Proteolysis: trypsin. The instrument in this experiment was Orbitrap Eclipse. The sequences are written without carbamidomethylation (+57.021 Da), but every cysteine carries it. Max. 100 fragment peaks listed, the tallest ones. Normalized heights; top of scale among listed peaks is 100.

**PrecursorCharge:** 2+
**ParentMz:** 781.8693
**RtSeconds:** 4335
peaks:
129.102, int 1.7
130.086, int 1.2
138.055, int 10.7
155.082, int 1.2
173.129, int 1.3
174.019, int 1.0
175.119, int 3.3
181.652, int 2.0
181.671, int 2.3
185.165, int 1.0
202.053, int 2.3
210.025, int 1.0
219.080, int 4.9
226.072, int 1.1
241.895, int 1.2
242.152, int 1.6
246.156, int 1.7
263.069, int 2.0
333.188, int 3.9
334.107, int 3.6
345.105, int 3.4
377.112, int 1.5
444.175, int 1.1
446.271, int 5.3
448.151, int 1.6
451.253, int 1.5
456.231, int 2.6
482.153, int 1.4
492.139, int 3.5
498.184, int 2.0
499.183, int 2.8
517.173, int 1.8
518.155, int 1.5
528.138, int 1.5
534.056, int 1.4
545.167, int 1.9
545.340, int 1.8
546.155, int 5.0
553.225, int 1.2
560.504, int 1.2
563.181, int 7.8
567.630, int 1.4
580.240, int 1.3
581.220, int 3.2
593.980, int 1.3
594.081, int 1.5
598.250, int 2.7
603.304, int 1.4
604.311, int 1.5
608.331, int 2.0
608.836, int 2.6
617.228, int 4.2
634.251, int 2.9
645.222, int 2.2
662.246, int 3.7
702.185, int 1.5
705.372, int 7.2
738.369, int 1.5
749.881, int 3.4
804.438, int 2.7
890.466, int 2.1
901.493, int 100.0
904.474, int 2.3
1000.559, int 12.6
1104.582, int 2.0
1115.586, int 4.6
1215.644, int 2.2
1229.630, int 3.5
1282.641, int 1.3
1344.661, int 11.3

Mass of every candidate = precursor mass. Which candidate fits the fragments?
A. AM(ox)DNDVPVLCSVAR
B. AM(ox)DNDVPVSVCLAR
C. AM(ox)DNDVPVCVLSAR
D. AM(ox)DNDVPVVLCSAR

C - AM(ox)DNDVPVCVLSAR. The number of matched b and y ions is 15 for A, 15 for B, 18 for C and 16 for D.

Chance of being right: 0.99
Ion assignments: y1 175.12 | y2 246.16 | y3 333.19 | y4 446.27 | y5 545.34 | y6 705.37 | y7 804.44 | y8 901.49 | y8^2+ 451.25 | y9 1000.56 | y10 1115.59 | y11 1229.63 | y12 1344.66 | b2 219.08 | b3 334.11 | b4 448.15 | b5 563.18 | b6 662.25 | b2-CH4SO 155.08 | b5-H2O 545.17 | b5-NH3 546.16 | b6-CH4SO 598.25 | b6-NH3 645.22 | a6 634.25 | int. M(ox)D 263.07 | int. DND 345.11 | int. M(ox)DN 377.11 | int. DNDV 444.18 | int. VPVC 456.23 | int. M(ox)DND 492.14